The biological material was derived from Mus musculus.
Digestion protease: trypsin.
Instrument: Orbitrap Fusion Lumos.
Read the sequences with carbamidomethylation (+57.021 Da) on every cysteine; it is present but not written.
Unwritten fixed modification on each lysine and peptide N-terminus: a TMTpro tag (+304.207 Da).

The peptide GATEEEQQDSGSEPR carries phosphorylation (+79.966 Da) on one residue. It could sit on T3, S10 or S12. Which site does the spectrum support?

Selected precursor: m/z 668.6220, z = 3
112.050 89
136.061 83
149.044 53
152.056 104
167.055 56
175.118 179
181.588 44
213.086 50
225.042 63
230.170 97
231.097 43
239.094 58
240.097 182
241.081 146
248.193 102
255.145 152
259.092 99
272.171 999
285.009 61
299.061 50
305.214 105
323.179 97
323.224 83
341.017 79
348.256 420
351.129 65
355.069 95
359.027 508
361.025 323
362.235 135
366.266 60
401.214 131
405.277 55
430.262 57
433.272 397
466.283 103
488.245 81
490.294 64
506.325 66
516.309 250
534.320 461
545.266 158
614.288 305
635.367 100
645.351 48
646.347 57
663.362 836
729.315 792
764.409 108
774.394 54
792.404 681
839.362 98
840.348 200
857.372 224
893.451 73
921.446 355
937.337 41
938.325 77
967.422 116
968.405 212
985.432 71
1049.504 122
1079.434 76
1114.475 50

Supporting ion data: y4 at 488.245 and y5 at 545.266. Fit: S10, not S12. Ion(s) b3 at 534.320, b4 at 663.362 and b5 at 792.404: match for S10, no match for T3. site: S10 | peptide: GATEEEQQDS(+79.97)GSEPR.

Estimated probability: 99%
Identified fragments: y1 at 175.118; internal-TE-H2O at 213.086; internal-TE at 231.097; internal-EE-H2O at 241.081; y2-NH3 at 255.145; internal-EE at 259.092; y2 at 272.171; whole tag at 305.214; b1 at 362.235; y3 at 401.214; a2 at 405.277; b2 at 433.272; y4 at 488.245; a3 at 506.325; b3-H2O at 516.309; b3 at 534.320; y5 at 545.266; y6-H3PO4 at 614.288; a4 at 635.367; b4-H2O at 645.351; b4 at 663.362; y7-H3PO4 at 729.315; a5 at 764.409; b5-H2O at 774.394; b5 at 792.404; y8-H3PO4 at 857.372; a6 at 893.451; b6 at 921.446; y8-H2O at 937.337; y8-NH3 at 938.325; y9-H3PO4 at 985.432; b7 at 1049.504; y10-H3PO4 at 1114.475